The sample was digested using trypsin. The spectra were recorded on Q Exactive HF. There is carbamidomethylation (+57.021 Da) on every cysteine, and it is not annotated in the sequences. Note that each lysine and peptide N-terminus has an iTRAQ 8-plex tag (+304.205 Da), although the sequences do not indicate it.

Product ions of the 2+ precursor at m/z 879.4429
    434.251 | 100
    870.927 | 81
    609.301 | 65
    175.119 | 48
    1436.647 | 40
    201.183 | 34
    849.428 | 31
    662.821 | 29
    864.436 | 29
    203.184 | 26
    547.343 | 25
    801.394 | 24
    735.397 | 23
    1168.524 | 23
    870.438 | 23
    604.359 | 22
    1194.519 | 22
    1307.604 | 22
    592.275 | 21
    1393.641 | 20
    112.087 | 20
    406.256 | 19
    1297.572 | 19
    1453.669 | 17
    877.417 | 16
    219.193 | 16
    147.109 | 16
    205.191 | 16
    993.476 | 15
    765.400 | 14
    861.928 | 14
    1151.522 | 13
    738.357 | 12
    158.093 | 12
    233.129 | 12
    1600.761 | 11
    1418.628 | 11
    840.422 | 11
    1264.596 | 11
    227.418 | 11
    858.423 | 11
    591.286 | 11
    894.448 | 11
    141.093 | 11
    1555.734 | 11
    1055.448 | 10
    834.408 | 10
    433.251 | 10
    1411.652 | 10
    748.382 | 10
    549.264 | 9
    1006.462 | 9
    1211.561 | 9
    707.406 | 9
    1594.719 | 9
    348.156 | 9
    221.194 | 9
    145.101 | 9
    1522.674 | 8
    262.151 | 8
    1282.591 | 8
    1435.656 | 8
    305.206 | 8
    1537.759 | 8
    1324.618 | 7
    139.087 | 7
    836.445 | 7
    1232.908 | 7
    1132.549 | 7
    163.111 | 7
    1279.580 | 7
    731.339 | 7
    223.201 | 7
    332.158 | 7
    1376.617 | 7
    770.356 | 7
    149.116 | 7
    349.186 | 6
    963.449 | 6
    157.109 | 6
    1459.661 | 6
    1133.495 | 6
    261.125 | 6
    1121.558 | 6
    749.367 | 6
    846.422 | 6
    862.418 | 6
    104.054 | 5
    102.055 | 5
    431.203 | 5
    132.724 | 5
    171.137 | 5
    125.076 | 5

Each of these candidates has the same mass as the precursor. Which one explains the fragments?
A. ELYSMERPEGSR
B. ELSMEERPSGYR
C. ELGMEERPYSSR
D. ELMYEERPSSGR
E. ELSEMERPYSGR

C (ELGMEERPYSSR).

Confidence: 99%
Annotated peaks:
434.251: b1
870.927: prec-NH3^2
609.301: y5
175.119: y1
662.821: y11^2
864.436: b5
547.343: b2
735.397: b4
870.438: prec-H2O^2
604.359: b3
1194.519: y10-NH3
1307.604: y11-NH3
592.275: y5-NH3
112.087: imm(R-NH3)
406.256: a1
877.417: y7-NH3
993.476: b6
765.400: y6
158.093: y1-NH3
233.129: int. PY-CO
591.286: y5-H2O
894.448: y7
748.382: y6-NH3
1006.462: y8-NH3
1211.561: y10
707.406: a4
348.156: int. PYS
262.151: y2
1324.618: y11
836.445: a5
1132.549: b7-NH3
332.158: y3-NH3
349.186: y3
157.109: y1-H2O
261.125: int. PY
846.422: b5-H2O
104.054: imm(M)
102.055: imm(E)